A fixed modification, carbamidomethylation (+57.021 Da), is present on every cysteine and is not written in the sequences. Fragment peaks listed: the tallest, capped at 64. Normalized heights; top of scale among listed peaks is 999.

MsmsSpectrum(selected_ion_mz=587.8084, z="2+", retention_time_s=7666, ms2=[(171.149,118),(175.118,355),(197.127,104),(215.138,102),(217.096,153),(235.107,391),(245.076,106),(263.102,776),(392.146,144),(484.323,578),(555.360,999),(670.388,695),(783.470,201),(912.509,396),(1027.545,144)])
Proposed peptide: FDELDAPVLR (prob. 98%)
Modifications: none; Molecular formula: C53H83N13O17; Calculated monoisotopic mass: 1173.6030 Da; Cleavages seen: 7 of 9; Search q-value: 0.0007; Measured neutral mass: 1173.602 Da; Specificity: one end was not made by the enzyme
Peak identities: y1 175.118, int. PV 197.127, a2 235.107, int. DE 245.076, b2 263.102, b3 392.146, y4 484.323, y5 555.360, y6 670.388, y7 783.470, y8 912.509, y9 1027.545

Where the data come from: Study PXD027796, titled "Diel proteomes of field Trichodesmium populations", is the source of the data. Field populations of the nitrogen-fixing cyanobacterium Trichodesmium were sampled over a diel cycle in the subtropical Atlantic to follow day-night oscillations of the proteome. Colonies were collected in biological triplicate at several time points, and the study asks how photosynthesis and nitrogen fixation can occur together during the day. Sample details: organism: Trichodesmium; material: colonies of mixed morphology; setting: open ocean surface, subtropical Atlantic; extract: SDS protein extract, tryptic digest. The enzyme used for digestion was trypsin. Analysis was carried out on Q Exactive HF.